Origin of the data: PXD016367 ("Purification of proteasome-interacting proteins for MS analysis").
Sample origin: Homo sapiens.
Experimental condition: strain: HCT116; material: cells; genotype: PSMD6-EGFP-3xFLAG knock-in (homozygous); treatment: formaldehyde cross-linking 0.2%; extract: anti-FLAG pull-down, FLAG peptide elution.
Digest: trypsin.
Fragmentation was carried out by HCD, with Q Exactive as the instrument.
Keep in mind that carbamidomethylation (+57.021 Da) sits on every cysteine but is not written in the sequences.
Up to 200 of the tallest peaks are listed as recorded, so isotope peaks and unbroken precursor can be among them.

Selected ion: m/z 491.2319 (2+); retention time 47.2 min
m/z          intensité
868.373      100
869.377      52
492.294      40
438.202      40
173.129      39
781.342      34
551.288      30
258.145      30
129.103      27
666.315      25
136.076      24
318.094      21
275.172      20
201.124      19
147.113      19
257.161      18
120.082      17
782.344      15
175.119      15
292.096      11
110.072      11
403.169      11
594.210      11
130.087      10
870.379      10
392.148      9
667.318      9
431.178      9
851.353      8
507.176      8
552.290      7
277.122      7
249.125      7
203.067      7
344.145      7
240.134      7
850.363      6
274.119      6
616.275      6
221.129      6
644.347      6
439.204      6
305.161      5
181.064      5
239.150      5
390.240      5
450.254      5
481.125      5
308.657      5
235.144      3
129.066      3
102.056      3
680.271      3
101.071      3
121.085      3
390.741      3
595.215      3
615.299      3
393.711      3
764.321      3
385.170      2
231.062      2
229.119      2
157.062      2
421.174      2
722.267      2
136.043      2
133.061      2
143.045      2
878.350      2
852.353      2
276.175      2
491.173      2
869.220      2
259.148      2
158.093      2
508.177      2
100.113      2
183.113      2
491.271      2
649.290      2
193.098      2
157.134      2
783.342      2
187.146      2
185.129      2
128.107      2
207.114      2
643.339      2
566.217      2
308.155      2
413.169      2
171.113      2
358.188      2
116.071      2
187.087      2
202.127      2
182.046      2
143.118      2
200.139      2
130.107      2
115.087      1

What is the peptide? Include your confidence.
ISDDLM(+31.99)QK
Conf.: 0.90

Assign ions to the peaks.
y1 +K 147.11
y2 +Q 275.17
y3 +M(+31.99) 438.20
y4 +L 551.29
y5 +D 666.32
y6 +D 781.34
y7 +S 868.37
b2 +IS 201.12
b4 +DD 431.18
y1-H2O 129.10
y1-NH3 130.09
y2-H2O 257.16
y2-NH3 258.15
y3-NH3 421.17
y5-NH3 649.29
y6-NH3 764.32
y7-H2O 850.36
y7-NH3 851.35
b2-H2O 183.11
b4-H2O 413.17
a2 173.13
int SD 203.07
int DL 229.12
int DD 231.06
int LM(+31.99) 277.12
int M(+31.99)Q 292.10
int SDD 318.09
int DDL 344.15
int DLM(+31.99) 392.15
int DDLM(+31.99) 507.18
immonium Q 101.07
y1-H2O isotope 130.11
b2 isotope 202.13
y2-NH3 isotope 259.15
y2 isotope 276.18
y3 isotope 439.20
int DDLM(+31.99) isotope 508.18
y4 isotope 552.29
y5 isotope 667.32
y6 isotope 782.34
y6 2nd isotope 783.34
y7-NH3 isotope 852.35
y7 isotope 869.38
y7 2nd isotope 870.38

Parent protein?
26S proteasome non-ATPase regulatory subunit 3 (PSMD3, O43242), residues 187 to 194.